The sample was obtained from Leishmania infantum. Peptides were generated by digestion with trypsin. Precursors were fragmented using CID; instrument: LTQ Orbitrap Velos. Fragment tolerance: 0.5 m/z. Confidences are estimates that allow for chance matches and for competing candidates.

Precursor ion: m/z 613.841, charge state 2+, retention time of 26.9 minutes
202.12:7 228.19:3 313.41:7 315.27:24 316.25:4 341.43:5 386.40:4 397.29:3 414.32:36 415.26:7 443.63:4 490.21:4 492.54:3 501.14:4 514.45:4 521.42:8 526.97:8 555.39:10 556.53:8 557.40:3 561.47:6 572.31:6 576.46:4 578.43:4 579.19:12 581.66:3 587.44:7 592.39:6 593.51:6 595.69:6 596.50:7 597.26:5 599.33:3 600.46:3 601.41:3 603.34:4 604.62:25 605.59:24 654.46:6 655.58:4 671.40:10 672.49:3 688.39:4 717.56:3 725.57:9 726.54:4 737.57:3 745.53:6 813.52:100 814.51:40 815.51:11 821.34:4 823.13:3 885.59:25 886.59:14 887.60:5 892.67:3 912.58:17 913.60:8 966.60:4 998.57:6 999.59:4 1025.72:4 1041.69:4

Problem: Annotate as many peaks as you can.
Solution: y4 = 490.21; y5 +L = 603.34; y7 +PI = 813.52; y8 +V = 912.58; y9 +I = 1025.72; b2 +SN = 202.12; b3 +I = 315.27; b4 +V = 414.32; b7 +PIL = 737.57; y2-H2O = 228.19; b4-NH3 = 397.29; a4 = 386.40; precursor-H2O++ = 604.62; b4 isotope = 415.26; y7 isotope = 814.51; y8 isotope = 913.60

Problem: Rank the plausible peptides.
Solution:
#1 SNIVPILEDAR: 0.98

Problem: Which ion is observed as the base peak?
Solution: The annotation at m/z 813.52 is y7, which stands for the last 7 residues (PILEDAR), charge 1+.

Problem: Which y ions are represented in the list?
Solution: y4, y5, y7, y8 and y9.